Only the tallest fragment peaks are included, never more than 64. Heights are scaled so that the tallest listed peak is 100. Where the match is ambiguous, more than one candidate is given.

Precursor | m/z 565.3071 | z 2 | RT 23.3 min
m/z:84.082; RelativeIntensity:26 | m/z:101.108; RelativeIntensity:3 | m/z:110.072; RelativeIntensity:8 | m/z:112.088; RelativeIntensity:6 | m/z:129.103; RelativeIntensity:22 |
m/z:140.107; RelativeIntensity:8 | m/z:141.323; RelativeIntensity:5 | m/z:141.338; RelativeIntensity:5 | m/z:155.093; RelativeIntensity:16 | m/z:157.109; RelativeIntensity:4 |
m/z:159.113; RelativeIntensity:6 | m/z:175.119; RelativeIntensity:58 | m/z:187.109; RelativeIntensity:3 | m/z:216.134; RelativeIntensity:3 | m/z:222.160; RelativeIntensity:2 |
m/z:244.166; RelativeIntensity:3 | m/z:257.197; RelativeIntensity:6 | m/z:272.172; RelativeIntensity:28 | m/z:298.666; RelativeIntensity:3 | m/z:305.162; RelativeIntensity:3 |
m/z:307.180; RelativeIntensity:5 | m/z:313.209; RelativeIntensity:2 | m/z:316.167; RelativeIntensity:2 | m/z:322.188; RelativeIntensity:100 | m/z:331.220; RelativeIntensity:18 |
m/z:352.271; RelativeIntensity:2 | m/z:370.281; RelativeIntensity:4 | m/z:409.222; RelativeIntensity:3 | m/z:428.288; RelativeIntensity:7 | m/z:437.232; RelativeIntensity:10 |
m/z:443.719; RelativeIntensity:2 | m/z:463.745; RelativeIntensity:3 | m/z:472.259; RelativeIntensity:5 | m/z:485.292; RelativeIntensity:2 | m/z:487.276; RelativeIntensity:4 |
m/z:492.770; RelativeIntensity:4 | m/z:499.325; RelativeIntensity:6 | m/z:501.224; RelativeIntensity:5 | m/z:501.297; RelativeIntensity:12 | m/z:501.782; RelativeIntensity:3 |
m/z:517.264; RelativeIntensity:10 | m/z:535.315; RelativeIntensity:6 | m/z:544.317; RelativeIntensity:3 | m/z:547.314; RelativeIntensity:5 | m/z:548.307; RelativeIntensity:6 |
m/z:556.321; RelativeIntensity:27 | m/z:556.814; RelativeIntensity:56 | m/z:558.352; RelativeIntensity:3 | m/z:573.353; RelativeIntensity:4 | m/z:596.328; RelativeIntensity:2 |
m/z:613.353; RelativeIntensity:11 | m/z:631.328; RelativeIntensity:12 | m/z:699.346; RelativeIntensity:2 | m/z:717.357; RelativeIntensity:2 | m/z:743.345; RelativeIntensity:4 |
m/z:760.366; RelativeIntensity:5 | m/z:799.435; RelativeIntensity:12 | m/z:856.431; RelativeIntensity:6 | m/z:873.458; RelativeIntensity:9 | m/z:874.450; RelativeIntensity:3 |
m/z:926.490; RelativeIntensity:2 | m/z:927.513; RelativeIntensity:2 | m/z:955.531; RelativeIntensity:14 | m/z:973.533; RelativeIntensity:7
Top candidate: SVSKDQPGRR (prob. 95%)
Modified residues: none
Molecular formula: C45H80N18O16
Theoretical neutral mass: 1128.6000 Da
Precursor error: -0.3 ppm
Cleavages seen: 5 of 9
Organism: Homo sapiens
Fragment assignments:
84.082 Imm-K-NH3
101.108 Imm-K
112.088 Imm-R-NH3
157.109 y1-H2O
159.113 a2
175.119 y1
187.109 b2
298.666 y5-NH3²⁺
307.180 y5²⁺
313.209 y2-H2O
331.220 y2
463.745 y8-NH3²⁺
472.259 y8²⁺
485.292 y4
517.264 b5
596.328 y5-NH3
613.353 y5
926.490 y8-NH3

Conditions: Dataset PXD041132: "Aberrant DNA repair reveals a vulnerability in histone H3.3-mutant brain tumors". Source species: Homo sapiens. Recorded for this sample: strain: U2OS; material: cells (histone gel bands from total extract). Enzyme: trypsin. The fragmentation method was HCD, and the measurements were made on Q Exactive HF.